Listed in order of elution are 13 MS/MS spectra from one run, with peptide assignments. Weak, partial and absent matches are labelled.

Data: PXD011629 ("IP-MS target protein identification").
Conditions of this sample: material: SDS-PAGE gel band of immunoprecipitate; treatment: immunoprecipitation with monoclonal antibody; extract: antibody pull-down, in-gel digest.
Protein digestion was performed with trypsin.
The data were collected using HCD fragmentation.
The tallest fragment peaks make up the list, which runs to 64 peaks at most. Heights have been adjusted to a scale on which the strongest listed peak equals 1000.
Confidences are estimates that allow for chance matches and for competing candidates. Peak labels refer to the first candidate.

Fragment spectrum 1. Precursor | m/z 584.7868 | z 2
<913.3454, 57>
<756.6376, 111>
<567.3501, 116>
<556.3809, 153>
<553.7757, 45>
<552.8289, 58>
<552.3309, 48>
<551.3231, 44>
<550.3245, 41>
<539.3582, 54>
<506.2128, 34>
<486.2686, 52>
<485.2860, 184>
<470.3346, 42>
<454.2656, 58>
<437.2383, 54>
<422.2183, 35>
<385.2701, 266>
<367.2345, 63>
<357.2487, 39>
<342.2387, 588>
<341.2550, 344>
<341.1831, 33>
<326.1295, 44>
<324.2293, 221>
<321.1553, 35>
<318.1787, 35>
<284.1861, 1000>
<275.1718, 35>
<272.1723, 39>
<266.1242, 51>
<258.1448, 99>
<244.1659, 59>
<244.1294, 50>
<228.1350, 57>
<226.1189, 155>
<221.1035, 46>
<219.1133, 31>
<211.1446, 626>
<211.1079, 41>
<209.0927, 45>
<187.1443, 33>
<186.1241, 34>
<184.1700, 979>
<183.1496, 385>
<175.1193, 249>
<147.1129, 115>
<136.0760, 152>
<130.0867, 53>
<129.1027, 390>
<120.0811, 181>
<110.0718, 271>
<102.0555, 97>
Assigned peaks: nothing assigned
Peptide: unassigned

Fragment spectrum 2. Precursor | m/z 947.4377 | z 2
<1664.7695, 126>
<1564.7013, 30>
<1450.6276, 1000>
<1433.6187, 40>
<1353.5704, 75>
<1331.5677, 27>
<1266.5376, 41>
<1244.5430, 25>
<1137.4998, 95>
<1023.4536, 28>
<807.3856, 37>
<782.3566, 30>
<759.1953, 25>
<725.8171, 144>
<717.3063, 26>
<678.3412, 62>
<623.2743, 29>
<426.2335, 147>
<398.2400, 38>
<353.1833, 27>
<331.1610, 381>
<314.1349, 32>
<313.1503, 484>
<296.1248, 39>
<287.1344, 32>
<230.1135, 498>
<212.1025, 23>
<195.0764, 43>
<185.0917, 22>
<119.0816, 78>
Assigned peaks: nothing assigned
Peptide: unidentified

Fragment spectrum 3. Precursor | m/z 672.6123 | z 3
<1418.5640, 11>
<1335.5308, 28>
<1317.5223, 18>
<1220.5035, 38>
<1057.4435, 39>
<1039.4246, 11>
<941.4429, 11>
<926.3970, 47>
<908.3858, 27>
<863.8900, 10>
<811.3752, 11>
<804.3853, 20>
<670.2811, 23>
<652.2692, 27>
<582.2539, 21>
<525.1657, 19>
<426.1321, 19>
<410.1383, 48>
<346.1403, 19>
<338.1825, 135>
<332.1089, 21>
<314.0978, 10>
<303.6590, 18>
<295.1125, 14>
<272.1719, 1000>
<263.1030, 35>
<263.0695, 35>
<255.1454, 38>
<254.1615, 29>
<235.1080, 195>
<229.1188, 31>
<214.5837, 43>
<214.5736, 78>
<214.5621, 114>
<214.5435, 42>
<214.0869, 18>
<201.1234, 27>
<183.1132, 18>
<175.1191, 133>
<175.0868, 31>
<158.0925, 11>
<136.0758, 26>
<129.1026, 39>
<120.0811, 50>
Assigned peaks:
175.1191: y1
272.1719: y2
804.3853: y7
941.4429: y8
263.1030: b2
410.1383: b3
525.1657: b4
158.0925: y1-NH3
254.1615: y2-H2O
255.1454: y2-NH3
346.1403: b3-CH4SO
235.1080: a2
263.0695: int(M(ox)D)
295.1125: int(FM(ox))
426.1321: int(M(ox)DY)
120.0811: Imm-F
136.0758: Imm-Y
Peptide: DFM(ox)DYMGAQHSDSKDPR [90%]

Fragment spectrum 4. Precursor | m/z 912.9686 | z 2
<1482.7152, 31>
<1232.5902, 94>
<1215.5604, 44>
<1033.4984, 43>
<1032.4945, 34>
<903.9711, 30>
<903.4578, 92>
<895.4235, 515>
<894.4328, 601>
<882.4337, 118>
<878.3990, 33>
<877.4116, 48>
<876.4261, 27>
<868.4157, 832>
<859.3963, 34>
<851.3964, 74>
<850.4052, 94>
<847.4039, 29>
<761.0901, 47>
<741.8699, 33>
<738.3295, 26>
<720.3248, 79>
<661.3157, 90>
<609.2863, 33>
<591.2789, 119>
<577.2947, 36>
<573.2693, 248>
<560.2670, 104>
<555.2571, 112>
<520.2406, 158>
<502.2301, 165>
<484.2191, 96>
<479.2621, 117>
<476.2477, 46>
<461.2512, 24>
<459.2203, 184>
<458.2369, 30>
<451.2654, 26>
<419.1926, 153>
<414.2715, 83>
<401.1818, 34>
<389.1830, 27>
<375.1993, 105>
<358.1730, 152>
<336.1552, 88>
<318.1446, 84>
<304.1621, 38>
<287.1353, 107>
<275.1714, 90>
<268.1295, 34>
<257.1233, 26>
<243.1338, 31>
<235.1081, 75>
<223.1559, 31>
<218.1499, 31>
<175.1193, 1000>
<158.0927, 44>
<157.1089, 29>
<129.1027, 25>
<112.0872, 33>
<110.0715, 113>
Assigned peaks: nothing assigned
Peptide: no confident match

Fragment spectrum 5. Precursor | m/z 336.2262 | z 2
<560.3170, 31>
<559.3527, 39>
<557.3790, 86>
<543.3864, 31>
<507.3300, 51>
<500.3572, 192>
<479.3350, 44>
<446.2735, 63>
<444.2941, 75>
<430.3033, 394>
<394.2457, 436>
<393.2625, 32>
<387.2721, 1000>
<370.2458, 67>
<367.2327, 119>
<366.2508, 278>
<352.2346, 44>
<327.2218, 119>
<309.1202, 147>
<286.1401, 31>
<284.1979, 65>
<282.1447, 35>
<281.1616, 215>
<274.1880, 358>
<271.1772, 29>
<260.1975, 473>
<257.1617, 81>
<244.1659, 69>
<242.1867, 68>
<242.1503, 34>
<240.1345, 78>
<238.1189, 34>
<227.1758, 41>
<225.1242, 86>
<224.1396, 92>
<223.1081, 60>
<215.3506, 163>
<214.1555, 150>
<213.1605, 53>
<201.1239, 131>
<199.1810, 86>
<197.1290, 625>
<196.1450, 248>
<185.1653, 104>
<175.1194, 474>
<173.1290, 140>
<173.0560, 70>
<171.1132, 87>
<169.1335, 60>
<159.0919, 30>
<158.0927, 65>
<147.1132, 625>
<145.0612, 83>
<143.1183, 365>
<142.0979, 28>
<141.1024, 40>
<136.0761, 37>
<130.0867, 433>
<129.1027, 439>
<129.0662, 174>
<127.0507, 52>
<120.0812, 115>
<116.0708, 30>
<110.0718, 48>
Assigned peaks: nothing assigned
Peptide: no confident match

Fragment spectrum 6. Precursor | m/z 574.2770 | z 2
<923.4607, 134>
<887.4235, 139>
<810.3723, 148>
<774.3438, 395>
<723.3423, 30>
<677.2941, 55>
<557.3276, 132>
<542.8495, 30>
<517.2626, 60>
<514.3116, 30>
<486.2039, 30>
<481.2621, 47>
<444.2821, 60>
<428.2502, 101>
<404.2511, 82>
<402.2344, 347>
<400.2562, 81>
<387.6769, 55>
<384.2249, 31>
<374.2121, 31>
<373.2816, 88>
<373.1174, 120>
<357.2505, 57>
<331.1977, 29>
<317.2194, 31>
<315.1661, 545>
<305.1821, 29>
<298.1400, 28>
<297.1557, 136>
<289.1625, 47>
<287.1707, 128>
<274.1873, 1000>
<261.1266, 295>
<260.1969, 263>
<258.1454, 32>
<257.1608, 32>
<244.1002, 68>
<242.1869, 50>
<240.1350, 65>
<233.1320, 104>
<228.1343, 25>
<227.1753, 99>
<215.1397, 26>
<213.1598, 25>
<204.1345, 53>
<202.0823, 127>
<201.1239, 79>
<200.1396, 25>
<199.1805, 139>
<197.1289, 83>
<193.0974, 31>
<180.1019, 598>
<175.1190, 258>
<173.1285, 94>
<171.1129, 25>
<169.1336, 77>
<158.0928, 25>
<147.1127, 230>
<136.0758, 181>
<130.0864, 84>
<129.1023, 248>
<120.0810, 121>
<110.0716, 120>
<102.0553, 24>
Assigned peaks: nothing assigned
Peptide: none found

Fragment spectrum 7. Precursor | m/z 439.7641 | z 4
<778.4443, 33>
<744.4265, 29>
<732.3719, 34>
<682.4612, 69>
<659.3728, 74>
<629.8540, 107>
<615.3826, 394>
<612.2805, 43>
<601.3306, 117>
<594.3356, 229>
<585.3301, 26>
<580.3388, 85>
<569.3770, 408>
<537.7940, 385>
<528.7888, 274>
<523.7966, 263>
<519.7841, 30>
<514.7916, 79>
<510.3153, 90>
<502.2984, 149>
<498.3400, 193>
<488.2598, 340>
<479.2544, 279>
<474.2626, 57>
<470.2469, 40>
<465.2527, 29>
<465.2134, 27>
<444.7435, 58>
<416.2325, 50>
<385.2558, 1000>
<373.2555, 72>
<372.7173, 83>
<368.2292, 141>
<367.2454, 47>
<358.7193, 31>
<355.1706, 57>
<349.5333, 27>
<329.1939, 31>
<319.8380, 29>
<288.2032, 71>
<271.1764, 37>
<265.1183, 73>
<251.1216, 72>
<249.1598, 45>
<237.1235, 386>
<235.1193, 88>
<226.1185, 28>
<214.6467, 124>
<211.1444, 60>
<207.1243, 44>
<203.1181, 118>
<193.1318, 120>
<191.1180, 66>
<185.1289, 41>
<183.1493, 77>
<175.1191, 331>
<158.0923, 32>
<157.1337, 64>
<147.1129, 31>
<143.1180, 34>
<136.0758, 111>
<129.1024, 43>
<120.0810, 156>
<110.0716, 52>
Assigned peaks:
175.1191: y1
288.2032: y2
385.2558: y3
193.1318: y3 2+
498.3400: y4
569.3770: y5
682.4612: y6
510.3153: b4
744.4265: b6
372.7173: b6 2+
416.2325: b7 2+
444.7435: b8 2+
488.2598: b9 2+
537.7940: b10 2+
594.3356: b11 2+
629.8540: b12 2+
158.0923: y1-NH3
271.1764: y2-NH3
367.2454: y3-H2O
368.2292: y3-NH3
479.2544: b9-H2O 2+
528.7888: b10-H2O 2+
585.3301: b11-H2O 2+
157.1337: int(LA-CO)
183.1493: int(LP-CO)
185.1289: int(LA)
207.1243: int(PH-CO)
211.1444: int(LP)
226.1185: int(PQ)
235.1193: int(PH)
110.0716: Imm-H
Peptide: RKPQPHSGSVLALPLR [99%]

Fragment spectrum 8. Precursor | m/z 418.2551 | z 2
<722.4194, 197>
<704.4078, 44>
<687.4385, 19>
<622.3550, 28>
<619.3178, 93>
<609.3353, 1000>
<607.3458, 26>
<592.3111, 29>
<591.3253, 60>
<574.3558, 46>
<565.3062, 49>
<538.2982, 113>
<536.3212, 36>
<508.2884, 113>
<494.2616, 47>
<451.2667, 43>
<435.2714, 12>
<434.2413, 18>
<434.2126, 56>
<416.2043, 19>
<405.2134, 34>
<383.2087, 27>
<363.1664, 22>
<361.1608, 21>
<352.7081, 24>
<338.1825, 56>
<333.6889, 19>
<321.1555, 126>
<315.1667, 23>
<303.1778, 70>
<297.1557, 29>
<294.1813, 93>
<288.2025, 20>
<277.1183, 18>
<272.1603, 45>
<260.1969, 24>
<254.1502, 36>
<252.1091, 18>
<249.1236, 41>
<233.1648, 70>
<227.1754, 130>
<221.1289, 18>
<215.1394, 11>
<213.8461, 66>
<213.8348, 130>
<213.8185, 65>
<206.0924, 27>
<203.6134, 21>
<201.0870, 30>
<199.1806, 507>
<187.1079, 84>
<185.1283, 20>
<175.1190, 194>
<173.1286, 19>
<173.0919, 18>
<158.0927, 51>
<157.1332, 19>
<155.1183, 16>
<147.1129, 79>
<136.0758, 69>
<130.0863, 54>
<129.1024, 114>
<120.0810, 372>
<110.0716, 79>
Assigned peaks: nothing assigned
Peptide: unknown

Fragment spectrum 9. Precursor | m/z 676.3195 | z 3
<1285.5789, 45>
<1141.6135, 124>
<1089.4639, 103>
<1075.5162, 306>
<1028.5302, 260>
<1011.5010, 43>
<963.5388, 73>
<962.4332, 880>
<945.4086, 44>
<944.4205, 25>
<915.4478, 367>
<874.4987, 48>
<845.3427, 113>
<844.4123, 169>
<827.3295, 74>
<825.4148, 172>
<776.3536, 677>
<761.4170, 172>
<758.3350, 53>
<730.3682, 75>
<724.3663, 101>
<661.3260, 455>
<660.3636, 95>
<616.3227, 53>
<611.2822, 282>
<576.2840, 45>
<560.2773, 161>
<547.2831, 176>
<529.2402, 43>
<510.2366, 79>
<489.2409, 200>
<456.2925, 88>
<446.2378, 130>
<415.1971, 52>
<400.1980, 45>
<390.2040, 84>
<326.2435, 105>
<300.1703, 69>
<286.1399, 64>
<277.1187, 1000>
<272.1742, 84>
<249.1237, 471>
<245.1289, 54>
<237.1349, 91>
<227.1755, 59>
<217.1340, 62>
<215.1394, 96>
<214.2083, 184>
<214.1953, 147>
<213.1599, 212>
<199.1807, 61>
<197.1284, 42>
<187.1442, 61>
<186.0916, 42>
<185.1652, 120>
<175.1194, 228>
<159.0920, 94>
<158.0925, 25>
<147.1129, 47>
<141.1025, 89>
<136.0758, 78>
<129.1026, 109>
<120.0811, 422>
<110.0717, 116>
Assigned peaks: nothing assigned
Peptide: not identified
Seems to contain ions of: VHYENNSPFLTITSM(ox)TR [z=3] - y1 175.1194, b2 237.1349, b3 400.1980, y4 510.2366, b4 529.2402, y5 611.2822, y6 724.3663, y7 825.4148

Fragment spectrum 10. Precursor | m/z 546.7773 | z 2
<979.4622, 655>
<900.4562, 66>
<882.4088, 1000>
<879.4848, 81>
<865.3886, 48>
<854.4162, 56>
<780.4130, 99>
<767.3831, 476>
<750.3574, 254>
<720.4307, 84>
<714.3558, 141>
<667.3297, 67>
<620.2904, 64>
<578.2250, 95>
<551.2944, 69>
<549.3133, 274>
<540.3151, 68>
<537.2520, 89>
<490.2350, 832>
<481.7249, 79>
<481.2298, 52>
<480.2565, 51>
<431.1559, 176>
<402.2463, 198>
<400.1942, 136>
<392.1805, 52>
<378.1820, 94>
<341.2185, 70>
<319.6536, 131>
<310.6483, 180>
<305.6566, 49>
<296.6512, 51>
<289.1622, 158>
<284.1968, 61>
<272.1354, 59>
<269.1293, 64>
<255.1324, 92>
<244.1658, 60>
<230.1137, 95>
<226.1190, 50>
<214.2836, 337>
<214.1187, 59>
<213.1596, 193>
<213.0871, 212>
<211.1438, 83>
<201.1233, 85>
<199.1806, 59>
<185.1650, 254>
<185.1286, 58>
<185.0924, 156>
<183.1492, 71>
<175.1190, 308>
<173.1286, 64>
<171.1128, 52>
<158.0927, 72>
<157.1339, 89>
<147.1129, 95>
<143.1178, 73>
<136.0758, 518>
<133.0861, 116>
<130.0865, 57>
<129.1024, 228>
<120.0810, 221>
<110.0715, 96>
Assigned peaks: nothing assigned
Peptide: unassigned

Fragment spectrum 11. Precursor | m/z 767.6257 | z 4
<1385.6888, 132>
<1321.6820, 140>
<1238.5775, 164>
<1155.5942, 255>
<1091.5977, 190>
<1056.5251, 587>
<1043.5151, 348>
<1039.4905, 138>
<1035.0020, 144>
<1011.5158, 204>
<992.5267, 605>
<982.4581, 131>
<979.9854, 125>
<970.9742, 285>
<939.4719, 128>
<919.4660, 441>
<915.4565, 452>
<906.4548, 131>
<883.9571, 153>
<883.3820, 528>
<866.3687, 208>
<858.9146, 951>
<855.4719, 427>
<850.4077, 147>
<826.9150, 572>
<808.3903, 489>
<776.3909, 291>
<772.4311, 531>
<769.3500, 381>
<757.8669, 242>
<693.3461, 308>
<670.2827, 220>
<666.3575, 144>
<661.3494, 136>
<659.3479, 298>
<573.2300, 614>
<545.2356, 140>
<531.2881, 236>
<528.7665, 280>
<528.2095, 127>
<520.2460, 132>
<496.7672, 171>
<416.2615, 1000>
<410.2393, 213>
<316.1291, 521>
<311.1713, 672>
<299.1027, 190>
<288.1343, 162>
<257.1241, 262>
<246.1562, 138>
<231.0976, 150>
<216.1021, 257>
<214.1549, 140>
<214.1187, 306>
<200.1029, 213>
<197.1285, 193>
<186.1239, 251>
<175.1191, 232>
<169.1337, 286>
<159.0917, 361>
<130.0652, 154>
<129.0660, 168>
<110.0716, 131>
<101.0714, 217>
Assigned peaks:
175.1191: y1
246.1562: y2
416.2615: y4
531.2881: y5
659.3479: y6
772.4311: y7
919.4660: y8
1056.5251: y9
528.7665: y9 2+
1155.5942: y10
1385.6888: y12
693.3461: y12 2+
757.8669: y13 2+
808.3903: y14 2+
858.9146: y15 2+
915.4565: y16 2+
1043.5151: y19 2+
316.1291: b2
573.2300: b5
670.2827: b6
769.3500: b7
982.4581: b9
1039.4905: b10
1238.5775: b12
855.4719: y8-CH4SO
992.5267: y9-CH4SO
496.7672: y9-CH4SO 2+
1091.5977: y10-CH4SO
1321.6820: y12-CH4SO
661.3494: y12-CH4SO 2+
776.3909: y14-CH4SO 2+
826.9150: y15-CH4SO 2+
850.4077: y15-NH3 2+
906.4548: y16-H2O 2+
970.9742: y17-NH3 2+
1011.5158: y19-CH4SO 2+
1035.0020: y19-NH3 2+
866.3687: b8-NH3
288.1343: a2
545.2356: a5
129.0660: int(AG)
169.1337: int(PV-CO)
186.1239: int(VN-CO)
197.1285: int(PV)
200.1029: int(AQ)
214.1187: int(VN)
231.0976: int(TE)
257.1241: int(GAQ)
311.1713: int(PVN)
410.2393: int(PVNV)
101.0714: Imm-Q
110.0716: Imm-H
159.0917: Imm-W
Peptide: WEAGEPVNVGAQLTTETEVHM(ox)LQDGIAR [99%]

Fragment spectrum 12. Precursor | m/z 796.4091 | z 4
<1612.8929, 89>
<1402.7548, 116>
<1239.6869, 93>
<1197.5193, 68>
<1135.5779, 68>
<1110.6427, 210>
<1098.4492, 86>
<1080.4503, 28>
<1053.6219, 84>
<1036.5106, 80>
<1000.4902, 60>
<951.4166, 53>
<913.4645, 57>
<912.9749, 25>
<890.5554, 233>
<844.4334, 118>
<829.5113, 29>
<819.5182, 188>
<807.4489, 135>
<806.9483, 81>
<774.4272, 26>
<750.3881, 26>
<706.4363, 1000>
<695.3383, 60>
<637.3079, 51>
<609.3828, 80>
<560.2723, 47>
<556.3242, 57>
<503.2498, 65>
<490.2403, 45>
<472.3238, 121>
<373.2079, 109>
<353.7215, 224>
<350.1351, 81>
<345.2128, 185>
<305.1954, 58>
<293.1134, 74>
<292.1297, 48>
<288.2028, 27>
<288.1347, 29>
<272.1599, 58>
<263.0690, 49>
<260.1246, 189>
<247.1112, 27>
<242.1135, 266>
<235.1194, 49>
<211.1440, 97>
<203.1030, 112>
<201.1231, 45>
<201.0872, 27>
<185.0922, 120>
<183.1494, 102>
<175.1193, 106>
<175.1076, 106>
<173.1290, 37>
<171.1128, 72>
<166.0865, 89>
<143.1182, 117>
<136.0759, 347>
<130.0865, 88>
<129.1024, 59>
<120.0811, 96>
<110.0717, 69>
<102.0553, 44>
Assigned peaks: nothing assigned
Peptide: unknown

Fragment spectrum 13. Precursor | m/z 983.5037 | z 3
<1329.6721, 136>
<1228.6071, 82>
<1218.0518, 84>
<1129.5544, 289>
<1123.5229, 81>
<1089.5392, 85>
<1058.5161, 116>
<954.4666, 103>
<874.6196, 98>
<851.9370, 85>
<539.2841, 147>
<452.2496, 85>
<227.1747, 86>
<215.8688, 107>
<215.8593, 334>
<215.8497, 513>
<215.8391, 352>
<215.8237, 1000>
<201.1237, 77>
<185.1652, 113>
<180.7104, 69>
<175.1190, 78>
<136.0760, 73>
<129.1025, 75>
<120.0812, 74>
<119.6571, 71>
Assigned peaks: nothing assigned
Peptide: unassigned